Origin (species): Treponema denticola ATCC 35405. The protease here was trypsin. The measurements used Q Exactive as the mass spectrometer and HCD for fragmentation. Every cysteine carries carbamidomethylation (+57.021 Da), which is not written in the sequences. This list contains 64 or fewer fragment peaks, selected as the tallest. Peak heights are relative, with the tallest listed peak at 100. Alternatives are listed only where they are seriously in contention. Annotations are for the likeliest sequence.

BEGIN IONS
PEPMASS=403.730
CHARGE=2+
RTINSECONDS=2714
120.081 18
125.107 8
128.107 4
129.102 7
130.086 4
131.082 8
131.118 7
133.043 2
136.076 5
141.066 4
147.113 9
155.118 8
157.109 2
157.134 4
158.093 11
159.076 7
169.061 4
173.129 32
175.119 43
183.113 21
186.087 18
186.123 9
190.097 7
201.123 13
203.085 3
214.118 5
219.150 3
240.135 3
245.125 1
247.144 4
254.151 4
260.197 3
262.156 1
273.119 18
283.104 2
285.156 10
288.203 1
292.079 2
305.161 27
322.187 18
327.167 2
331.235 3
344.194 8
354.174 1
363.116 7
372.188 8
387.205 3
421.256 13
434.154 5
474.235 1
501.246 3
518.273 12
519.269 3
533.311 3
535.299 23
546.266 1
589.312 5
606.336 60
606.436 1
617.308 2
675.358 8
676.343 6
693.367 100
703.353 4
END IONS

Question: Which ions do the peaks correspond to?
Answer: {"175.119": "y1", "322.187": "y2", "421.256": "y3", "535.299": "y4", "606.336": "y5", "693.367": "y6", "201.123": "b2", "157.109": "y1-H2O", "158.093": "y1-NH3", "305.161": "y2-NH3", "518.273": "y4-NH3", "589.312": "y5-NH3", "675.358": "y6-H2O", "676.343": "y6-NH3", "183.113": "b2-H2O", "254.151": "b3-H2O", "173.129": "a2", "131.082": "internal SA-CO", "141.066": "internal SA-H2O", "159.076": "internal SA", "186.087": "internal AN", "186.123": "internal NV-CO", "214.118": "internal NV", "219.150": "internal VF-CO", "247.144": "internal VF", "273.119": "internal SAN", "285.156": "internal ANV", "372.188": "internal SANV", "120.081": "Imm-F"}

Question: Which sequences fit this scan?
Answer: LSANVFR
Conf.: 0.99

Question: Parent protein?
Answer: Protein-export membrane protein SecF (secF, Q73PW5), residues 136 to 142.

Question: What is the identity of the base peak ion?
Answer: Assignment for m/z 693.367: y6, i.e. the last 6 residues (SANVFR), charge 1+.

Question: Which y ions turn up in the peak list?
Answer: y1, y2, y3, y4, y5 and y6.